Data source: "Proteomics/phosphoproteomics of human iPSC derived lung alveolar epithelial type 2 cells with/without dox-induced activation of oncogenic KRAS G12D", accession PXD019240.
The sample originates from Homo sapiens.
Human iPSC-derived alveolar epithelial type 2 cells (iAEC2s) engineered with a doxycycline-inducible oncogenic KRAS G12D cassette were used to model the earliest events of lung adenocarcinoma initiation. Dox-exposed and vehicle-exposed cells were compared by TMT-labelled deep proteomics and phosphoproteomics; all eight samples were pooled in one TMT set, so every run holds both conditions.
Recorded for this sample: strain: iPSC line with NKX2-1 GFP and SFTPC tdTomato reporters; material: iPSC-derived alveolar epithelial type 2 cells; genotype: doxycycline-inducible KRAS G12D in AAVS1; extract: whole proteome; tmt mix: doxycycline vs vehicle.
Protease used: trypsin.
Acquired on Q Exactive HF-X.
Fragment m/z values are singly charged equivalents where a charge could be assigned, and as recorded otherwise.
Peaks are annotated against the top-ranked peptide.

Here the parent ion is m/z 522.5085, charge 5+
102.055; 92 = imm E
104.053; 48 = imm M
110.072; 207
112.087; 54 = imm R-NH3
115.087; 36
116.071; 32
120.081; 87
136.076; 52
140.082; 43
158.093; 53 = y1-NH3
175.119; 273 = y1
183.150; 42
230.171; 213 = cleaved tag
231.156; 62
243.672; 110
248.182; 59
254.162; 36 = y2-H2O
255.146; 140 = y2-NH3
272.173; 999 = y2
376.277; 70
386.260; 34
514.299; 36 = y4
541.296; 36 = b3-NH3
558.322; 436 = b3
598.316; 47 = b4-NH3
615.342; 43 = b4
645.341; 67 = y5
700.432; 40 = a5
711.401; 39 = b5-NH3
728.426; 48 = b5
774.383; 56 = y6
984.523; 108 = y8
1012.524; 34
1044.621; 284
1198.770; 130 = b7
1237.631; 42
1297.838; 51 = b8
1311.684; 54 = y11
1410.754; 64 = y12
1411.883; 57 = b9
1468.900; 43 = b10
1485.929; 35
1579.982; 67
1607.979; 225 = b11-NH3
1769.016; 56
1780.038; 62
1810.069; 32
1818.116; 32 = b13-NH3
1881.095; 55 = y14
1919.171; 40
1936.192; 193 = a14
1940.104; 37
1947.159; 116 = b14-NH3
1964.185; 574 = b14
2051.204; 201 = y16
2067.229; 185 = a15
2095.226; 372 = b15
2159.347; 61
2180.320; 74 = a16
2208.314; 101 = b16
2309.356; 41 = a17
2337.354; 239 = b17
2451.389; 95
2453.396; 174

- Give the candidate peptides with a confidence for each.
  [+229.1629]-RGN[+0.9840]GLIK[+229.1629]VNGRPLEMIEPR [very likely]

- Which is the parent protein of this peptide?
  Small ribosomal subunit protein uS9 (RPS16, P62249), residues 27 to 45.

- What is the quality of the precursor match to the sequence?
  Taking 522.5082 as the calculated m/z, the error equals +0.5 ppm.

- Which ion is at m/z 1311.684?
  m/z 1311.684 is identified as y11, representing the last 11 residues (NGRPLEMIEPR), charge 1+.